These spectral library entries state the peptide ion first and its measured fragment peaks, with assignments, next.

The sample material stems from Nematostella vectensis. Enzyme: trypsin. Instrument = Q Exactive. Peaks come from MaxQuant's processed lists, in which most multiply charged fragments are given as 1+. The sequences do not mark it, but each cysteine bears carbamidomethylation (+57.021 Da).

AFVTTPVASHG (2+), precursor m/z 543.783
(78.734, 15)
(84.081, 59)
(84.679, 15)
(86.097, 70)
(110.072, 288) (imm H)
(120.081, 535) (imm F)
(129.102, 75)
(136.076, 24)
(147.113, 76)
(172.071, 24)
(173.128, 31) (VT-CO internal)
(183.112, 24) (VT-H2O internal)
(185.092, 95) (TT-H2O internal)
(187.107, 29)
(191.118, 840) (a2)
(197.128, 26) (PV internal)
(201.123, 100) (VT internal)
(203.103, 23) (TT internal)
(203.121, 23)
(209.140, 163)
(213.099, 211) (y2)
(219.113, 999) (b2)
(219.148, 56)
(225.099, 26) (SH internal)
(226.154, 32)
(231.116, 22)
(234.144, 61)
(237.135, 194)
(273.159, 25)
(282.120, 22) (y3-H2O)
(284.148, 21) (y6++)
(300.130, 170) (y3)
(318.181, 137) (b3)
(323.207, 23)
(325.666, 68) (y7-H2O++)
(326.167, 73)
(330.178, 31)
(331.197, 247)
(334.672, 25) (y7++)
(355.197, 32) (PVAS internal)
(367.182, 64)
(371.167, 197) (y4)
(401.217, 19) (b4-H2O)
(403.198, 32)
(419.228, 25) (b4)
(464.262, 30)
(492.256, 67) (PVASH internal)
(502.263, 25) (b5-H2O)
(536.266, 27)
(537.303, 30)
(539.313, 28)
(541.337, 65)
(545.790, 30)
(554.276, 36)
(567.288, 609) (y6)
(668.335, 139) (y7)
(733.364, 21)
(747.432, 19)
(769.381, 324) (y8)
(779.170, 18)
(854.436, 37)
(868.448, 113) (y9)
(980.578, 24)
(1017.890, 19)
Estimated probability: 99%

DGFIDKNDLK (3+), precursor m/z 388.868
(84.045, 71)
(84.081, 277) (imm K-NH3)
(85.040, 95)
(86.097, 710) (imm L/I)
(88.040, 232) (a1)
(98.024, 22)
(101.071, 40)
(110.071, 52)
(120.081, 999) (imm F)
(127.050, 107)
(129.102, 475) (y1-H2O)
(130.065, 19)
(130.086, 146) (y1-NH3)
(136.076, 38)
(145.061, 133) (a2)
(147.113, 310) (y1)
(173.056, 80) (b2)
(175.119, 15)
(177.103, 95) (GF-CO internal)
(191.118, 57)
(193.097, 15)
(201.123, 50) (ID-CO internal)
(205.097, 20) (GF internal)
(215.081, 142)
(226.118, 51)
(229.118, 37) (ID internal)
(233.165, 104)
(234.145, 70)
(242.186, 56) (y2-H2O)
(243.076, 59)
(244.130, 48) (DK internal)
(244.166, 63)
(257.092, 84)
(260.197, 429) (y2)
(274.119, 145)
(285.087, 58)
(300.669, 20) (y5-NH3++)
(309.184, 63) (y5++)
(341.145, 17)
(343.160, 14) (NDL internal)
(343.232, 16)
(358.174, 53) (DKN internal)
(375.223, 19) (y3)
(377.190, 15)
(387.202, 17)
(414.231, 15) (y7-H2O++)
(415.735, 28)
(456.174, 18)
(458.307, 19)
(471.252, 22) (y4-H2O)
(473.198, 81) (DKND internal)
(489.265, 47) (y4)
(496.771, 19) (y8++)
(525.285, 15) (y9++)
(535.253, 52)
(537.286, 15)
(586.282, 115)
(617.355, 69) (y5)
(705.352, 49)
(732.388, 309) (y6)
(733.376, 51)
(828.442, 28) (y7-NH3)
(845.472, 229) (y7)
(846.448, 15)
Estimated probability: 99%

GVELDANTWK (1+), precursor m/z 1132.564
(252.061, 61)
(266.078, 146)
(285.632, 34)
(333.193, 41) (y2)
(377.742, 29)
(434.239, 242) (y3)
(446.142, 49)
(548.279, 223) (y4)
(548.640, 35)
(571.348, 70)
(585.287, 43) (b6)
(601.256, 45)
(619.321, 488) (y5)
(734.341, 143) (y6)
(782.366, 163) (b8-H2O)
(783.347, 187) (b8-NH3)
(790.871, 42)
(793.888, 356)
(800.369, 293) (b8)
(801.919, 40)
(802.407, 51)
(847.428, 206) (y7)
(905.432, 78)
(923.431, 42)
(951.423, 53)
(968.442, 78) (b9-H2O)
(969.433, 160) (b9-NH3)
(976.471, 133) (y8)
(986.458, 138) (b9)
(987.520, 43)
(1080.022, 42)
(1088.684, 150)
(1097.532, 40)
(1113.698, 49)
(1114.537, 446) (precursor-H2O)
(1115.526, 414) (precursor-NH3)
(1142.625, 76)
(1409.697, 48)
(1586.787, 999)
(1806.868, 147)
(1808.841, 41)
Estimated probability: 99%

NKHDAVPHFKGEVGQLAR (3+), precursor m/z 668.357
(140.047, 156)
(164.047, 25)
(168.065, 24)
(175.119, 33) (y1)
(184.108, 32)
(198.124, 29)
(209.092, 104)
(213.087, 12)
(225.135, 32) (b2-H2O)
(226.119, 110) (b2-NH3)
(231.124, 49)
(235.119, 56) (PH internal)
(243.145, 95) (b2)
(253.092, 45) (HD internal)
(266.079, 69)
(276.172, 12) (FK internal)
(284.089, 50)
(307.105, 38)
(324.129, 25) (HDA internal)
(325.118, 32)
(329.159, 27)
(362.193, 51) (b3-H2O)
(395.203, 34)
(423.199, 125) (HDAV internal)
(441.714, 12) (b8-NH3++)
(466.737, 25)
(495.235, 14) (b4)
(509.764, 21)
(510.279, 41) (PHFK internal)
(544.322, 57) (y5)
(587.811, 27) (b10++)
(628.338, 11)
(643.388, 54) (y6)
(648.310, 13) (b6-NH3)
(651.665, 20)
(657.333, 27)
(659.798, 12)
(662.357, 22) (precursor-H2O+++)
(665.337, 68) (b6)
(721.866, 12) (b13-NH3++)
(754.917, 76) (y14++)
(755.428, 49)
(772.431, 29) (y7)
(829.452, 298) (y8)
(872.460, 25) (y16-NH3++)
(882.455, 23)
(899.449, 92) (b8)
(899.456, 24)
(957.546, 247) (y9)
(1046.520, 43) (b9)
(1104.613, 192) (y10)
(1241.679, 47) (y11)
(1311.686, 22)
(1338.724, 519) (y12)
(1437.797, 14) (y13)
(1623.856, 322) (y15)
(1654.812, 39)
(1760.917, 999) (y16)
(1889.009, 52) (y17)
(1899.002, 17)
(1951.006, 31)
(1968.019, 18)
(1986.031, 256)
(2003.055, 945) (precursor)
Estimated probability: 99%